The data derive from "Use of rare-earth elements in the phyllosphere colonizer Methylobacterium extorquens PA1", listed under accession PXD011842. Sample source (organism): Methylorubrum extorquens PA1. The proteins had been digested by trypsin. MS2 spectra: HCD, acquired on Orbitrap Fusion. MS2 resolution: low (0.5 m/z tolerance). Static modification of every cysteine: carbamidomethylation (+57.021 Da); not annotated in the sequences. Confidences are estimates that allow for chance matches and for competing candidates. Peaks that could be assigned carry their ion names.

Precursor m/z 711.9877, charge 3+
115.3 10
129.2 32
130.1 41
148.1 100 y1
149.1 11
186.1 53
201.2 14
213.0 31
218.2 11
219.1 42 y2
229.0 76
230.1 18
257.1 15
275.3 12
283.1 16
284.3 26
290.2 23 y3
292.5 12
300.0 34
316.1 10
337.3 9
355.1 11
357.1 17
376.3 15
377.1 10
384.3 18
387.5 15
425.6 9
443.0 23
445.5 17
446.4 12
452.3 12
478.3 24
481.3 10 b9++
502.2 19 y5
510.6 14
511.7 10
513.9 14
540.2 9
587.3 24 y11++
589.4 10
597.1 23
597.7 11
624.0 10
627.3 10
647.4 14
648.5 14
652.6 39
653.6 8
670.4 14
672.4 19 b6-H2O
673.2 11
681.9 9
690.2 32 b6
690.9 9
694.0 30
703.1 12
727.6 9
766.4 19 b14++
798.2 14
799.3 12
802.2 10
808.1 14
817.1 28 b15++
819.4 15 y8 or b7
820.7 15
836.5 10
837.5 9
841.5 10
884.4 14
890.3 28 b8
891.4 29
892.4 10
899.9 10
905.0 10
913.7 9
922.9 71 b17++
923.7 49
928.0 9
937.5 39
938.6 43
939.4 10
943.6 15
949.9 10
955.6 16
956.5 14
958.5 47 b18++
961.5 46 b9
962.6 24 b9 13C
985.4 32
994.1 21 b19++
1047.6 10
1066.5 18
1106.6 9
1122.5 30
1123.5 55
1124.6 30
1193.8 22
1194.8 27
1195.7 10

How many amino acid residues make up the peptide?
Residues: 20.

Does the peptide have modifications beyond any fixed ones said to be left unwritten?
No.

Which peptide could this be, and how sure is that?
1. YKGPEDEAAPEKTDTPDAAE: 99%

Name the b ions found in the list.
b6, b8, b9, b14, b15, b17, b18 and b19.